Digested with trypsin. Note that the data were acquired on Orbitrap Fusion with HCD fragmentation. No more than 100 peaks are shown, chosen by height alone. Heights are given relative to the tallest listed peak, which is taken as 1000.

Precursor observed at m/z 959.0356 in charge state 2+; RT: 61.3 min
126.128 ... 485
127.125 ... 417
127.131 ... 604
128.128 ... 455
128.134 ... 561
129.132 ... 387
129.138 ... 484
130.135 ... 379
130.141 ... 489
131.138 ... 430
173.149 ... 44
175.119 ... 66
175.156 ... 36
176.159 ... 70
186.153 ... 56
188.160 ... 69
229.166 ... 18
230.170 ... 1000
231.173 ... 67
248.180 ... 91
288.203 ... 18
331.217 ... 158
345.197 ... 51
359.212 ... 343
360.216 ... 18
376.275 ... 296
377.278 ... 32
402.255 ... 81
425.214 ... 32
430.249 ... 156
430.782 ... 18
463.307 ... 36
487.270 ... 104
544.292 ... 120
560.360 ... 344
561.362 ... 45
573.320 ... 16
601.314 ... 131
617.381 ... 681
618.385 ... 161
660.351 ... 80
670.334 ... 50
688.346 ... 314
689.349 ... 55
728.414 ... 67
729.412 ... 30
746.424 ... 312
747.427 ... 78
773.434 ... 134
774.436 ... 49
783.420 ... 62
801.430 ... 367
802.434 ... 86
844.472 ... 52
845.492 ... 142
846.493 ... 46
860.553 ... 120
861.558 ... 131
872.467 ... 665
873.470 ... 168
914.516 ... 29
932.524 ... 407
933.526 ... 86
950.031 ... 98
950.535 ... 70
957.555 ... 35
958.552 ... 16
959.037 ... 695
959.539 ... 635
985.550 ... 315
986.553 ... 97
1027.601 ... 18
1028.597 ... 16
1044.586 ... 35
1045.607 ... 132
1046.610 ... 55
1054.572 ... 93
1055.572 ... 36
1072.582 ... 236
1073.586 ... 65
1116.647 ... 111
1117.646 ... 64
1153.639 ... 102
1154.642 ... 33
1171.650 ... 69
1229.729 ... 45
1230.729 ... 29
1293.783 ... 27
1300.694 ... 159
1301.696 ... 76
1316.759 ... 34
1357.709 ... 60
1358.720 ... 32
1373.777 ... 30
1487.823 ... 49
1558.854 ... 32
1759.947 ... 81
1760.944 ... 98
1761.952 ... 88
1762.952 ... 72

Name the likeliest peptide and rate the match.
(tmt)-EAGGGSLAISVEGPSK(tmt)
Est. probability: 0.99

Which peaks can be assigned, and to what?
376.275 y1+; 463.307 y2+; 560.360 y3+; 617.381 y4+; 746.424 y5+; 845.492 y6+; 932.524 y7+; 1045.607 y8+; 1116.647 y9+; 1229.729 y10+; 1316.759 y11+; 1373.777 y12+; 1487.823 y14+; 1558.854 y15+; 359.212 b1+; 430.249 b2+; 487.270 b3+; 544.292 b4+; 601.314 b5+; 688.346 b6+; 801.430 b7+; 872.467 b8+; 985.550 b9+; 1072.582 b10+; 1171.650 b11+; 1300.694 b12+; 1357.709 b13+; 728.414 y5-H2O+; 914.516 y7-H2O+; 1027.601 y8-H2O+; 670.334 b6-H2O+; 783.420 b7-H2O+; 1054.572 b10-H2O+; 1153.639 b11-H2O+; 331.217 a1+; 402.255 a2+; 573.320 a5+; 660.351 a6+; 773.434 a7+; 844.472 a8+; 957.555 a9+; 1044.586 a10+; 950.031 precursor-H2O++; 959.037 precursor++; 230.170 tag ion; 126.128 reporter ion; 127.125 reporter ion; 127.131 reporter ion; 128.128 reporter ion; 128.134 reporter ion; 129.132 reporter ion; 129.138 reporter ion; 130.135 reporter ion; 130.141 reporter ion; 131.138 reporter ion; 231.173 tag ion isotope; 360.216 b1+ isotope; 377.278 y1+ isotope; 561.362 y3+ isotope; 618.385 y4+ isotope; 689.349 b6+ isotope; 729.412 y5-H2O+ isotope; 747.427 y5+ isotope; 774.436 a7+ isotope; 802.434 b7+ isotope; 846.493 y6+ isotope; 873.470 b8+ isotope; 933.526 y7+ isotope; 950.535 precursor-H2O++ isotope; 958.552 a9+ isotope; 959.539 precursor++ isotope; 986.553 b9+ isotope; 1028.597 y8-H2O+ isotope; 1046.610 y8+ isotope; 1055.572 b10-H2O+ isotope; 1073.586 b10+ isotope; 1117.646 y9+ isotope; 1154.642 b11-H2O+ isotope; 1230.729 y10+ isotope; 1301.696 b12+ isotope; 1358.720 b13+ isotope

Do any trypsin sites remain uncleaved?
It has none.

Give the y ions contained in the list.
y1, y2, y3, y4, y5, y6, y7, y8, y9, y10, y11, y12, y14 and y15.

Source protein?
Filamin-A (cher, Q9VEN1), residues 1831 to 1846; it is shared, with other genes numbering 2.

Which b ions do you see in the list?
b1, b2, b3, b4, b5, b6, b7, b8, b9, b10, b11, b12 and b13.